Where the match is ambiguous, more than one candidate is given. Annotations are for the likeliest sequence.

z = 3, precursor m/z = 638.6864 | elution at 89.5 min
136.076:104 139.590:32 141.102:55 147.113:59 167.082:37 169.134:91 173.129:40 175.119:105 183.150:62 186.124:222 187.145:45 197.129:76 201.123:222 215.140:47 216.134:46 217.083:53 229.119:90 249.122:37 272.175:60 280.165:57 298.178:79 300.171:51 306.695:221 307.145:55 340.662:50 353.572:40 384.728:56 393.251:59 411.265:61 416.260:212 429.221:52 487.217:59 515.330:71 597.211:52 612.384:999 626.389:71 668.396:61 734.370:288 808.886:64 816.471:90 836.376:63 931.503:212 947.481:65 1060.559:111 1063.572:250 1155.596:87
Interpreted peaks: [(612.384, "y5"), (201.123, "internal-VT"), (306.695, "y5 2+"), (931.503, "y8"), (416.260, "y3"), (1060.559, "y9"), (175.119, "y1"), (169.134, "internal-PV-CO"), (816.471, "y7"), (229.119, "internal-VE"), (1155.596, "b11"), (298.178, "y5-NH3 2+"), (197.129, "internal-PV"), (626.389, "b6"), (515.330, "y4"), (215.140, "internal-TI"), (216.134, "b2"), (187.145, "internal-TI-CO"), (173.129, "internal-VT-CO")]
Sequence: SKPVTIVEEN[+0.9840]GFPVLQR
Assignment confidence: 99%
Modified residues: deamidation on N10
Formula: C86H140N22O27
Theoretical neutral mass: 1913.0258 Da
Mass error: +6.0 ppm
Explained intensity: 58%
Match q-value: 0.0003
Species: Mus musculus

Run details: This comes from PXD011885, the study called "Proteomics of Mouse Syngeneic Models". The sample was obtained from Mus musculus. The sample: strain: F9; tumor type: teratocarcinoma; extract: membrane-enriched fraction. enzyme=trypsin. Tandem mass spectra were obtained on Q Exactive by means of HCD fragmentation.